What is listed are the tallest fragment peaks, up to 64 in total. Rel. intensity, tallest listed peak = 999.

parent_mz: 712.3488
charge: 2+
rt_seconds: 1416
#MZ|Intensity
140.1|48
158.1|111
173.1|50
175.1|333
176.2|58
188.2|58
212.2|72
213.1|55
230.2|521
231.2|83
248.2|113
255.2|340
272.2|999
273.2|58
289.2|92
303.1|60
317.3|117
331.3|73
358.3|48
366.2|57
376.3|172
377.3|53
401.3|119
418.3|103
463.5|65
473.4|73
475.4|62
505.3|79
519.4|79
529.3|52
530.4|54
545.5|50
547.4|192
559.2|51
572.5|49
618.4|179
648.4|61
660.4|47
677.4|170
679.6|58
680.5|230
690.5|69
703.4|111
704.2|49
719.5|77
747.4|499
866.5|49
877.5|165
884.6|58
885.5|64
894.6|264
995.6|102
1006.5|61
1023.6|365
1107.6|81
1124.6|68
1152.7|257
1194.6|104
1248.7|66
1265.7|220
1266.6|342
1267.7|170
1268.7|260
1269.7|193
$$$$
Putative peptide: (tmt)-STEAEFEEPR
Confidence: almost certain, 99%
Monoisotopic mass: 1422.6830 Da | Error: +0.0 ppm | Cleavages seen: 9 of 9 | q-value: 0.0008 | Protein: Alpha-2-macroglobulin receptor-associated protein (LRPAP1, P30533) | Location: 247-256 | Cleavage: one end was not made by the enzyme | Order not fixed by the main ion series: none
Peaks accounted for:
- 272.2: y2+
- 747.4: b5+
- 1023.6: b7+
- 255.2: y2-NH3+
- 175.1: y1+
- 894.6: b6+
- 1152.7: b8+
- 547.4: b3+
- 618.4: b4+
- 677.4: y5+
- 877.5: y7+
- 401.3: y3+
- 317.3: b1+
- 158.1: y1-NH3+
- 703.4: prec-H2O++
- 418.3: b2+
- 995.6: a7+
- 289.2: a1+
- 1107.6: y9+
- 519.4: a3+
- 719.5: a5+
- 1124.6: a8+
- 1006.5: y8+
- 530.4: y4+
- 529.3: b3-H2O+
- 866.5: a6+
- 660.4: y5-NH3+

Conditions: Organism of origin: Homo sapiens. Proteins were proteolysed with trypsin. Acquired on Orbitrap Fusion with HCD. Low-resolution MS/MS; allow 0.5 m/z on fragment masses.